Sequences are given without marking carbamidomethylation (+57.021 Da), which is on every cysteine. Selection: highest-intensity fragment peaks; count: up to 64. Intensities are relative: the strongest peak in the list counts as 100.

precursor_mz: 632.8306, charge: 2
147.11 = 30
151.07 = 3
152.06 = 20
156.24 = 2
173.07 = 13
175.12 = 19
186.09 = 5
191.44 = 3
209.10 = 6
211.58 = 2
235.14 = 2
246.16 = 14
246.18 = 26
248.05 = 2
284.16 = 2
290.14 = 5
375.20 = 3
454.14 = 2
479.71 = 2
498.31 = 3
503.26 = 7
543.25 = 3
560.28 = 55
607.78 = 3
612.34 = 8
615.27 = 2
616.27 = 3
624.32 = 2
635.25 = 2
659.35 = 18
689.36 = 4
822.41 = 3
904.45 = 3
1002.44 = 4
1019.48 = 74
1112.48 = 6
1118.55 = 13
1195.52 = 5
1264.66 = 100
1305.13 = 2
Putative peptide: REVLNYEDVK - very strong, 99%
Elemental formula: C55H89N15O19; Theoretical neutral mass: 1263.6459 Da; Error: +0.6 ppm; Matched intensity: 55%; Protein match: AAA+ ATPase domain-containing protein (ppgn-1, G5EDB6); Species: Caenorhabditis elegans; Precursor neutral mass: 1263.647 Da; Stretches of unproven order: R1-L4, Y6-E7
Matched peaks:
147.11: y1
246.18: y2
498.31: b4
612.34: b5
624.32: prec-NH3++
904.45: b7
1002.44: b8-NH3
1019.48: b8
1118.55: b9
1264.66: prec

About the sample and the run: Species: Caenorhabditis elegans. Conditions of this sample: material: whole worm lysate, RNA bait pulldown; time: gravid adult; medium: NGM plates with E. coli HB101. For digestion, trypsin was used. Acquired on Q Exactive. Peaks come from MaxQuant's processed lists, in which most multiply charged fragments are given as 1+.